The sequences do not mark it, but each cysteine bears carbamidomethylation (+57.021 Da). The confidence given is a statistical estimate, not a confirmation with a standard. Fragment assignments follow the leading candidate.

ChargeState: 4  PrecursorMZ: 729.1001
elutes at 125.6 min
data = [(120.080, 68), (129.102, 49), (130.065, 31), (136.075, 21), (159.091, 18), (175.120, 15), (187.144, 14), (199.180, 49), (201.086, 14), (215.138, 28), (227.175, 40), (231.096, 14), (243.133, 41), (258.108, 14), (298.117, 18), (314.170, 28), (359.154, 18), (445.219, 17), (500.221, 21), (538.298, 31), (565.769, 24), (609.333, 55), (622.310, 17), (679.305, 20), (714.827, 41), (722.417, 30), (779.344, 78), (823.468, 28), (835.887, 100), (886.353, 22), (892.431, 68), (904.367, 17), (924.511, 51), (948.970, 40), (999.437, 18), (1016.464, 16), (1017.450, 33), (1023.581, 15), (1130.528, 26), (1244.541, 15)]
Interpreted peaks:
y10++ 679.31
y11++ +A 714.83
y12++ +E 779.34
y13++ +L 835.89
y14++ +L 892.43
y15++ +L 948.97
b7+ 904.37
b8+ +L 1017.45
b9+ +L 1130.53
y1-H2O+ 129.10
b2-H2O+ 298.12
b7-H2O+ 886.35
b8-H2O+ 999.44
TL-CO internal 187.14
LL-CO internal 199.18
EA internal 201.09
TL internal 215.14
LL internal 227.18
TE internal 231.10
LE internal 243.13
EQ internal 258.11
LEA internal 314.17
TEQ internal 359.15
immonium Y 136.08
immonium W 159.09
Likeliest peptide: EWTEQETLLLLEALEM(ox)YKDDWNK
Confidence in the match: 90%
Share of listed intensity explained: 66%
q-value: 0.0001
Probable second peptide in the scan: LCSELGLGGEFVTTIAYSIR [z=3] - y1+ 175.12, y4+ 538.30, y5+ 609.33, y6+ 722.42, y7+ 823.47, y8+ 924.51, b10+ 1016.46, y9+ 1023.58

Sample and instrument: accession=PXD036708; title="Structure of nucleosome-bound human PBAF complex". The biological source of the sample is Homo sapiens. Recorded for this sample: strain: Expi293F; material: purified recombinant PBAF complex bound to acetylated nucleosome; treatment: DSS cross-linking with ADP-BeF3. Proteolytic enzyme: trypsin. Recorded with HCD fragmentation (instrument: Q Exactive).